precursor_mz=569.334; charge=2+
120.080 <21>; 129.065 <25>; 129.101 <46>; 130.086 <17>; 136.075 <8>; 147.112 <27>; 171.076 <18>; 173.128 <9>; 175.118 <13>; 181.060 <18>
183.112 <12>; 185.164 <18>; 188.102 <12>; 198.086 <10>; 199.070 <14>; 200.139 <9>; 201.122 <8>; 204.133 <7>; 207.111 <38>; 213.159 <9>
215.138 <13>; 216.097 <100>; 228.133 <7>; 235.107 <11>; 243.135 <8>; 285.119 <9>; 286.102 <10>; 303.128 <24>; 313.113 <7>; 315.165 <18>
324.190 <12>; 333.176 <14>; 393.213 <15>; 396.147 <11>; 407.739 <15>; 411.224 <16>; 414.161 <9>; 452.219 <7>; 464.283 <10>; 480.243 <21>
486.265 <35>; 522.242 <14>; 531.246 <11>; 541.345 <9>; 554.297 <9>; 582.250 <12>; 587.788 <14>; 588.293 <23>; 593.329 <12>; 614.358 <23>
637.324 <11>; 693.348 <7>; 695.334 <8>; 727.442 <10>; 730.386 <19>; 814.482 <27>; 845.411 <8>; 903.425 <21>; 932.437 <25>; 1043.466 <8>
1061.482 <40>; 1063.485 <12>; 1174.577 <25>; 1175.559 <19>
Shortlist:
- [-17.0265]-QVISLKPNAGK (99%)
Formula: C51H88N14O15
Monoisotopic mass: 1136.6554 Da
Bond coverage: 7 of 10
Protein: MHD domain-containing protein (apm-3, Q20736)
Position in protein: 278-288
Measured neutral mass: 1136.653 Da
Peak assignments:
- y1 +K, 147.112
- y2 +G, 204.133
- y5 +PNA, 486.265
- y6 +K, 614.358
- y7 +L, 727.442
- y8 +S, 814.482
- y8++, 407.739
- y9++ +I, 464.283
- b3 +[-17.0265]-QVI, 324.190
- b4 +S, 411.224
- y1-H2O, 129.101
- y1-NH3, 130.086
- b4-H2O, 393.213
- a2, 183.112

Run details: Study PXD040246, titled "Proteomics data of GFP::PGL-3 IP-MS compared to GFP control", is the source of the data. Taxon: Caenorhabditis elegans. Sample conditions: material: embryos; treatment: heat stress (26 °C); extract: GFP-Trap immunoprecipitation. The protein sample was treated with trypsin for digestion. Instrument = Orbitrap Exploris 480; fragmentation = HCD.